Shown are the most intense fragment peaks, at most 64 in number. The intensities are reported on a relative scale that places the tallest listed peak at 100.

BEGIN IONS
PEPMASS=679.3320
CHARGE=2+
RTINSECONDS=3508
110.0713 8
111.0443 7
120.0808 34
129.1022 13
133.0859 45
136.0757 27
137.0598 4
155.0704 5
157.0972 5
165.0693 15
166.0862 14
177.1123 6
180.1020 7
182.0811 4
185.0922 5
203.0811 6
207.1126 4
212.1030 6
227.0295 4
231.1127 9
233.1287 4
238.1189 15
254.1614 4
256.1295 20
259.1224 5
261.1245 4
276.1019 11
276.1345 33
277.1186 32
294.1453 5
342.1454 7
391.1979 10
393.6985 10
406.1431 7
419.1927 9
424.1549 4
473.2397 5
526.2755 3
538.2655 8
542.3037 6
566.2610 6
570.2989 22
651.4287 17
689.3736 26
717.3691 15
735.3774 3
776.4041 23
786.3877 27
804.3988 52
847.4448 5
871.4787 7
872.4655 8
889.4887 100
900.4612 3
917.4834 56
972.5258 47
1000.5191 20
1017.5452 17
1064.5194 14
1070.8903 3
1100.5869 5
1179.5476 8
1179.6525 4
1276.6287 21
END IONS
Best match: RPSTQFSLM[Oxidation]QF (0.99)
Bonds covered: 7 of 10
Ion assignments: 120.0808 is imm F | 166.0862 is y1 | 254.1614 is b2 | 276.1345 is y2-H2O | 277.1186 is y2-NH3 | 294.1453 is y2 | 393.6985 is b7-H2O++ | 424.1549 is y3-NH3 | 542.3037 is a5 | 570.2989 is b5 | 689.3736 is a6 | 717.3691 is b6 | 776.4041 is a7 | 786.3877 is b7-H2O | 804.3988 is b7 | 889.4887 is a8 | 900.4612 is b8-NH3 | 917.4834 is b8 | 1000.5191 is b9-CH4SO | 1064.5194 is b9

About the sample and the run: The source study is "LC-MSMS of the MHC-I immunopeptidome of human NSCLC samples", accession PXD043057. The sample originates from Homo sapiens. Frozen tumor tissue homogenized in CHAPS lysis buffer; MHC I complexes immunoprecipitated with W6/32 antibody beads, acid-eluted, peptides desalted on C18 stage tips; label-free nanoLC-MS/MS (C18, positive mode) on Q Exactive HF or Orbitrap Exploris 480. Conditions of this sample: material: lung tumor tissue; clinical group: non-small cell lung carcinoma; extract: MHC class I immunoprecipitation (W6/32), eluted peptides. Note that the peptides were measured with no protease digestion.